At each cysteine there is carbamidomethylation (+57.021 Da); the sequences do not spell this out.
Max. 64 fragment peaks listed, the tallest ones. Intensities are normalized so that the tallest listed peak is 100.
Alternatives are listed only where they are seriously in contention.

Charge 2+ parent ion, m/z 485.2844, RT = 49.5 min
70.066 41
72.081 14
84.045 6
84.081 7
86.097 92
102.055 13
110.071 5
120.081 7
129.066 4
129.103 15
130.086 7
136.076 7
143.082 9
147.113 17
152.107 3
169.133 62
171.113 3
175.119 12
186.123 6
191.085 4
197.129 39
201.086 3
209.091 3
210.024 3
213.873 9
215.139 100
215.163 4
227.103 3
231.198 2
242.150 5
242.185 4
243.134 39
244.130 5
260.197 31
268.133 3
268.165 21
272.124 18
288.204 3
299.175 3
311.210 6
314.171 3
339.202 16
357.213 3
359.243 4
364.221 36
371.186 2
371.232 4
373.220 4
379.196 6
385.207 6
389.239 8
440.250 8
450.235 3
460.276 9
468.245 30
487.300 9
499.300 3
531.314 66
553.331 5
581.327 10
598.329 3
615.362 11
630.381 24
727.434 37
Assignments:
147.113 → y1
260.197 → y2
389.239 → y3
460.276 → y4
531.314 → y5
630.381 → y6
727.434 → y7
364.221 → y7++
243.134 → b2
581.327 → b6
129.103 → y1-H2O
130.086 → y1-NH3
242.185 → y2-H2O
371.232 → y3-H2O
215.139 → a2
553.331 → a6
143.082 → AA internal
169.133 → PV-CO internal
171.113 → VA internal
197.129 → PV internal
201.086 → AE internal
209.091 → EP-H2O internal
227.103 → EP internal
242.150 → VAA internal
268.165 → PVA internal
272.124 → AAE internal
314.171 → AEL internal
339.202 → PVAA internal
385.207 → AAEL internal
468.245 → PVAAE internal
70.066 → imm. P
72.081 → imm. V
84.045 → imm. E-H2O
84.081 → imm. K-NH3
86.097 → imm. L/I
102.055 → imm. E
Best hit: LEPVAAELK
How sure: high, 99%
Also possible: none close
Mods: none
Formula: C44H76N10O14
Matched intensity: 85%
Cleavages seen: 7 of 8
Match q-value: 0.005
Precursor neutral mass: 968.554 Da

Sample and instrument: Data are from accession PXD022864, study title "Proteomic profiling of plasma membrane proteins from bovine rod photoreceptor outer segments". The study covers Bos taurus and Mus musculus. The sample: material: retina serial section; section number: 2. enzyme=trypsin. Precursors were fragmented using HCD; instrument: Q Exactive HF.